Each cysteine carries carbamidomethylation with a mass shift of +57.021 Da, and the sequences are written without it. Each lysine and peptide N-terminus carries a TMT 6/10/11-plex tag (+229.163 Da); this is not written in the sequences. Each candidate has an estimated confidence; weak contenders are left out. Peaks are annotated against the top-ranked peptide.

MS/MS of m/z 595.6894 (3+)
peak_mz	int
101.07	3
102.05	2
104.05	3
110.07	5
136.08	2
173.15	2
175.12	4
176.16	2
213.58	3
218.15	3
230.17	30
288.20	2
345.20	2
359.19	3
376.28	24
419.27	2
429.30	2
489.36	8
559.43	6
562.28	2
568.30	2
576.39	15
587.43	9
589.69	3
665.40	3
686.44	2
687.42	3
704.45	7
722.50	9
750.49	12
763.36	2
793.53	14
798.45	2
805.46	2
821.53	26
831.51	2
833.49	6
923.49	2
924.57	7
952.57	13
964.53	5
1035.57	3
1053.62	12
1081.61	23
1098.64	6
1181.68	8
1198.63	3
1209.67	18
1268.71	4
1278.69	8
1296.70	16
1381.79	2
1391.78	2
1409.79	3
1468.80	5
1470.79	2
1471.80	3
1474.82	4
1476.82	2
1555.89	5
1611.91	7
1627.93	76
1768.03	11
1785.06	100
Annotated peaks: 1785.06 is p; 230.17 is intact tag; 821.53 is b3; 376.28 is y1; 1081.61 is b5; 1209.67 is b6; 1296.70 is b7; 576.39 is y3; 793.53 is a3; 952.57 is b4; 1053.62 is a5; 750.49 is b2; 587.43 is b1; 722.50 is a2; 489.36 is y2; 1278.69 is b7-H2O; 1181.68 is a6; 924.57 is a4; 704.45 is y4; 559.43 is a1; 833.49 is y5; 964.53 is y6; 1268.71 is a7; 104.05 is imm. M; 1198.63 is y8; 101.07 is imm. Q; 1035.57 is y7; 687.42 is y4-NH3; 589.69 is p-H2O+++; 1409.79 is b8; 1381.79 is a8; 1391.78 is b8-H2O; 686.44 is y4-H2O; 136.08 is imm. Y; 102.05 is imm. E
Likeliest peptide: KYAMEQSIK (near certain)
Molecular formula: C72[13C]12H140N15[15N]3O21S | Monoisotopic mass: 1784.0475 Da | Share of listed intensity explained: 71% | Bonds covered: 8 of 8 | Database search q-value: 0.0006

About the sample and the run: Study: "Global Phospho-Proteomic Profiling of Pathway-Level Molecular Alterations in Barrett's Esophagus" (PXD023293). Sample source (organism): Homo sapiens. Experimental condition: material: esophageal biopsy; multiplexed: Barrett's esophagus, paired adjacent normal and non-Barrett's control biopsies. Digest: trypsin. For these measurements the instrument was Q Exactive HF-X. The software merged each recognised isotope cluster into one peak at charge 1.